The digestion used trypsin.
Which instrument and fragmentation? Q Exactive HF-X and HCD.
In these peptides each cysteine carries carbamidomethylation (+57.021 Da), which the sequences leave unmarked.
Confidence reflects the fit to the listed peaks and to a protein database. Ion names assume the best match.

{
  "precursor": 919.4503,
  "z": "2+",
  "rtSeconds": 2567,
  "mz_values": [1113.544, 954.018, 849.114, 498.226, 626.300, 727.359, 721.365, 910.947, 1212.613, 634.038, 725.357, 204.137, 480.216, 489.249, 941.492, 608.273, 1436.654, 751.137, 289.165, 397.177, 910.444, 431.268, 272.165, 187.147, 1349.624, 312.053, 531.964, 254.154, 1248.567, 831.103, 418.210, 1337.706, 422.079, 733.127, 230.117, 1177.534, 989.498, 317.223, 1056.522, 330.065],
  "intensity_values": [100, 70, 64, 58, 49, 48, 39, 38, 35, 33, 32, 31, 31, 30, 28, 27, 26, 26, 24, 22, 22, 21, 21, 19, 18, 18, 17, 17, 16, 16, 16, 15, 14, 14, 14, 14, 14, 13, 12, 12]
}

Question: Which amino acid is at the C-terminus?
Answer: Arginine [R].

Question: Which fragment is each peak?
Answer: y2 (289.165), y3 (418.210), y4 (489.249), y6 (727.359), y8 (941.492), y9 (1056.522), y10 (1113.544), y11 (1212.613), y13 2+ (721.365), b4 (397.177), b5 (498.226), b7 (725.357), b5-H2O (480.216), b6-H2O (608.273), a3 (254.154), precursor-H2O 2+ (910.444), internal TQ (230.117), precursor-H2O 2+ 13C (910.947)

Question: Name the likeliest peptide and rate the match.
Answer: [Gln->pyro-Glu]-QVADTQVGDTITHAENR (secure)